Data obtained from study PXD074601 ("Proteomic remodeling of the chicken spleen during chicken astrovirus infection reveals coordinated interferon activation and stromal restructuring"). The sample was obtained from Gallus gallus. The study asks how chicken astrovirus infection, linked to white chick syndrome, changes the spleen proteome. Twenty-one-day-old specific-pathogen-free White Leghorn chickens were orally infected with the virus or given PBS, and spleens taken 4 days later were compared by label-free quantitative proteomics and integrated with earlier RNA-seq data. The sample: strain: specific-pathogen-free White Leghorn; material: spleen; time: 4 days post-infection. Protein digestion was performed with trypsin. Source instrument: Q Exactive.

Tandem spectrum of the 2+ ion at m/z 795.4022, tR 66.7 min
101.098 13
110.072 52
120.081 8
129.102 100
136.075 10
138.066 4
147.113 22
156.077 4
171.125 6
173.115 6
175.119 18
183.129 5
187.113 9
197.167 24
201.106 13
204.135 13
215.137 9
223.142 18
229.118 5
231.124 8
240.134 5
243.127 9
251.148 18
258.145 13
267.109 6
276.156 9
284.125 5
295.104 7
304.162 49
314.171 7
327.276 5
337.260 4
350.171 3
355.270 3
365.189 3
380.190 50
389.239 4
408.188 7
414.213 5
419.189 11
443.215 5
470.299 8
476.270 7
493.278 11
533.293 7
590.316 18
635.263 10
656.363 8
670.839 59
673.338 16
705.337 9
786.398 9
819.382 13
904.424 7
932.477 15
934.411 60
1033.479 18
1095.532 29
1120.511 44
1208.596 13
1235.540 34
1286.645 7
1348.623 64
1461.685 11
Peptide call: KILDSVGIETDDER
Certainty: 0.99
PTMs: none; Calculated monoisotopic mass: 1588.7944 Da; Backbone bonds with an ion: 9 of 13; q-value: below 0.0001
Fragment assignments: 175.12 y1 | 304.16 y2 | 327.28 a3 | 337.26 b3-H2O | 355.27 b3 | 419.19 y3 | 470.30 b4 | 635.26 y5 | 786.40 precursor-H2O^2 | 934.41 y8 | 1033.48 y9 | 1120.51 y10 | 1235.54 y11 | 1286.65 b12 | 1348.62 y12